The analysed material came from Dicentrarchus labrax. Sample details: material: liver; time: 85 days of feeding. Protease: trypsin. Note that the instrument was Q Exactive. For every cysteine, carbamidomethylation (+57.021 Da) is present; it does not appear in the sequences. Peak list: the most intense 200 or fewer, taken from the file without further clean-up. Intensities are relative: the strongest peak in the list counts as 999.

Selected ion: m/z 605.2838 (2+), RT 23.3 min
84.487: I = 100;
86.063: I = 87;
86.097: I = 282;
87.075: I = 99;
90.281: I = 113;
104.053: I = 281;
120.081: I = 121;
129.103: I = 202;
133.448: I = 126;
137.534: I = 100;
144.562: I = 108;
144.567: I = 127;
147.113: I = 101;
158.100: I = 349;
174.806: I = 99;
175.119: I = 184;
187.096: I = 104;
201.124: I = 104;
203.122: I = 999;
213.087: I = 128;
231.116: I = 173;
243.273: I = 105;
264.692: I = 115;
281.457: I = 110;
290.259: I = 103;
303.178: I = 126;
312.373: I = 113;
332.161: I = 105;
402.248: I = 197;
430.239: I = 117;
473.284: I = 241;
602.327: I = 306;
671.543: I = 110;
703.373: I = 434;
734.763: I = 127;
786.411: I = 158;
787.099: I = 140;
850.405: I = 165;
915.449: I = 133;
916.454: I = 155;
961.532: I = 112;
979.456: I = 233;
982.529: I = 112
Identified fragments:
175.119 y1
303.178 y2
402.248 y3
473.284 y4
602.327 y5
703.373 y6
850.405 y7
979.456 y8
231.116 b2
786.411 y7-CH4SO
915.449 y8-CH4SO
203.122 a2
332.161 a3
104.053 imm. M
916.454 y8-CH4SO isotope
Top candidate: MVEM[Oxidation]TEAVQR, high
Chemical formula: C48H84N14O18S2
Monoisotopic mass: 1208.5529 Da
Matched intensity: 52%
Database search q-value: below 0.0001
Neutral mass: 1208.553 Da
Order taken from the database: M1-V2